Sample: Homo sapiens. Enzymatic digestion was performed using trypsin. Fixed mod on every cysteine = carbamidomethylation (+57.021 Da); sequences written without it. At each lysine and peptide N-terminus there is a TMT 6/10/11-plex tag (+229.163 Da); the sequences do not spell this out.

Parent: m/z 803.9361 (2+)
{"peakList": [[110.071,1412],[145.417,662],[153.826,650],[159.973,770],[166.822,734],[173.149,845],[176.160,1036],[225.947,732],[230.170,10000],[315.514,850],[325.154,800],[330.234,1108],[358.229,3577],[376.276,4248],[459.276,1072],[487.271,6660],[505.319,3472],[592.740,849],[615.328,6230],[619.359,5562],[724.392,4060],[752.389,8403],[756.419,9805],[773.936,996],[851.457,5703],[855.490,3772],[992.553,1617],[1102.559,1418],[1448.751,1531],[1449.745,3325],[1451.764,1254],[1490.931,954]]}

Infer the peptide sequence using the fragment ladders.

The precursor ion at m/z 803.9361 carries charge 2+, so its neutral mass is 1605.858 Da.

y ladder, read from the C-terminal end, beginning with water plus a proton (19.018):
y1 376.276: +357.258 = K(+229.16)
y2 505.319: +129.043 = E
y3 619.359: +114.040 = N
y4 756.419: +137.060 = H
y5 855.490: +99.071 = V
y6 992.553: +137.063 = H
From the final y ion to the full peptide (MH+): 614.31 = an open gap

b ions: N-terminus first, starting mass one proton (1.007):
b1 358.229: +357.222 = Q with the terminal +229.16
b2 487.271: +129.042 = E
b3 615.328: +128.057 = Q
b4 752.389: +137.061 = H
b5 851.457: +99.068 = V
b7 1102.559: +251.102 = perhaps H + N (order unknown)
What is left from the last b ion to MH+ less water: 486.30 = perhaps E + K(+229.16) (order unknown)

With a calculated mass of 1605.863 Da, QEQHVHNEK is the matched peptide.

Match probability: 99%
Ion assignments:
y(1) +K	376.28
y(2) +E	505.32
y(3) +N	619.36
y(4) +H	756.42
y(5) +V	855.49
y(6) +H	992.55
b(1) +Q	358.23
b(2) +E	487.27
b(3) +Q	615.33
b(4) +H	752.39
b(5) +V	851.46
b(7) +HN	1102.56
a(1)	330.23
a(2)	459.28
a(4)	724.39
H immonium	110.07
intact tag	230.17